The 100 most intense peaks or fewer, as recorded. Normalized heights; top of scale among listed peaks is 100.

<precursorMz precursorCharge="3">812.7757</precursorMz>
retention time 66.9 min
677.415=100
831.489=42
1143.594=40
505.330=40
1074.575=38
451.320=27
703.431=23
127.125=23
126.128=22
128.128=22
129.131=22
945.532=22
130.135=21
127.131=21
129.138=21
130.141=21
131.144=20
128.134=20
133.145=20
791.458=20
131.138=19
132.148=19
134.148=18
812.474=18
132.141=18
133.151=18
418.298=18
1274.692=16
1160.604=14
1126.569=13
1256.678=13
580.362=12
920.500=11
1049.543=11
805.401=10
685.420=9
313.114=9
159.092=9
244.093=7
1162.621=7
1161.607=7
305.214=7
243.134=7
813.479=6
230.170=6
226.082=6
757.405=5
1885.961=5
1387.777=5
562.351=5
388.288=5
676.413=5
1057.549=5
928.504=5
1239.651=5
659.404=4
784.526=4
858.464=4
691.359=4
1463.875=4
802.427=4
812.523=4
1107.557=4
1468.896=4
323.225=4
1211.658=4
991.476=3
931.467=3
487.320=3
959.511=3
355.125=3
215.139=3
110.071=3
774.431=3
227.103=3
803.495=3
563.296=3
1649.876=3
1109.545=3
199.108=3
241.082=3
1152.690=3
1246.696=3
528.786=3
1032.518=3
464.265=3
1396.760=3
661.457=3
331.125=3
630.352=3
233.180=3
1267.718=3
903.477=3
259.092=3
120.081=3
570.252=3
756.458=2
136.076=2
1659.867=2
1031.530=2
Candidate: (+304.21)-LSPTQNESLLEENPEK(+304.21) - firm
Molecular formula: C93[13C]14H176N22[15N]4O37; Calculated mass: 2435.3041 Da; Explained intensity: 81%; Cleavages seen: 13 of 15; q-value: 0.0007; Cleavage: one end was not made by the enzyme; Stretches of unproven order: P3-T4, S8-L9
Annotation:
ion	m/z
y1+ +K(+304.21)	451.320
y2+ +E	580.362
y3+ +P	677.415
y4+ +N	791.458
y5+ +E	920.500
y6+ +E	1049.543
y7+ +L	1162.621
b1+ +(+304.21)-L	418.298
b2+ +S	505.330
b4+ +PT	703.431
b5+ +Q	831.489
b6+ +N	945.532
b7+ +E	1074.575
b9+ +SL	1274.692
b10+ +L	1387.777
y2-H2O+	562.351
y3-H2O+	659.404
y4-NH3+	774.431
y5-NH3+	903.477
y6-H2O+	1031.530
y6-NH3+	1032.518
b2-H2O+	487.320
b4-H2O+	685.420
b6-NH3+	928.504
b7-NH3+	1057.549
b8-H2O+	1143.594
b9-H2O+	1256.678
a5+	803.495
a9+	1246.696
int(PT)	199.108
int(LE-CO)	215.139
int(NE-H2O)	226.082
int(PE)	227.103
int(EE-H2O)	241.082
int(LE)	243.134
int(NE)	244.093
int(EE)	259.092
int(NES-H2O)	313.114
int(NES)	331.125
int(PTQNE)	570.252
cleaved tag	305.214
reporter ion	126.128
reporter ion	127.125
reporter ion	127.131
reporter ion	128.128
reporter ion	128.134
reporter ion	129.131
reporter ion	129.138
reporter ion	130.135
reporter ion	130.141
reporter ion	131.138
reporter ion	131.144
reporter ion	132.141
reporter ion	132.148
reporter ion	133.145
reporter ion	133.151
reporter ion	134.148

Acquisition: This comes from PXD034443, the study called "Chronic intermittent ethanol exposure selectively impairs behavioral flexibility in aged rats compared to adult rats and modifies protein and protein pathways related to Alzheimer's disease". This one is from Rattus norvegicus. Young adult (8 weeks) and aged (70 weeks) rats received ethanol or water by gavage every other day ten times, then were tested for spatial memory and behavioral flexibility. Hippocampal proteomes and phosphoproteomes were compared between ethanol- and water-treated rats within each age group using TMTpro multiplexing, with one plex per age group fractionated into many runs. Conditions of this sample: material: hippocampus; time: young adult (8 weeks old at start); tmt mix: ethanol gavage and water gavage rats; fraction: 18. Digestion: trypsin. Data were collected on Q Exactive HF.